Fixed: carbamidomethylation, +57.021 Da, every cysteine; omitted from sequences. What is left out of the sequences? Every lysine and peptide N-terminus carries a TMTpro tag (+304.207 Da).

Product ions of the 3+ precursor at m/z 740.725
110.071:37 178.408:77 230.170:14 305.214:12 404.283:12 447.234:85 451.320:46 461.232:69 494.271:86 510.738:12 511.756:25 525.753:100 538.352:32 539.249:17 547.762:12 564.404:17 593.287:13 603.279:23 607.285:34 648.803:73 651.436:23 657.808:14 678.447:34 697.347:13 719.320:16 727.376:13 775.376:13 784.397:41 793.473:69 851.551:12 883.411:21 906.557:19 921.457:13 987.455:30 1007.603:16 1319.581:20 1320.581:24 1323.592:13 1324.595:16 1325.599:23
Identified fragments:
y1: 451.320
y2: 564.404
y3: 678.447
y4: 793.473
y5: 906.557
y6: 1007.603
b1: 404.283
b3: 727.376
b4: 784.397
b5: 921.457
b5++: 461.232
b6++: 525.753
b7++: 607.285
b8++: 657.808
b8-H2O++: 648.803
Imm-H: 110.071
intact tag: 305.214
Ranking:
1. VYCGHEYTIN(deam)NLK 98%
Mods: deamidation on N10
Theoretical neutral mass: 2219.1542 Da
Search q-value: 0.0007
Protein's organism: Homo sapiens
Observed mass: 2219.153 Da
Residues the ladder does not order: Y2-C3

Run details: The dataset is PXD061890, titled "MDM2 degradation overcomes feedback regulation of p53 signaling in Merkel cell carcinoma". The material is from Homo sapiens. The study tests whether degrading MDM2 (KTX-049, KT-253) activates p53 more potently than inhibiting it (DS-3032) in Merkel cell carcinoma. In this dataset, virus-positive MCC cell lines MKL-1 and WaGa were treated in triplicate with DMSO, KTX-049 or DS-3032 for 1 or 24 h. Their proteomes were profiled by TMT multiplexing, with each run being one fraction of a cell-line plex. Proteins were subjected to digestion with trypsin. Mass spectrometer Orbitrap Fusion Lumos, fragmentation HCD.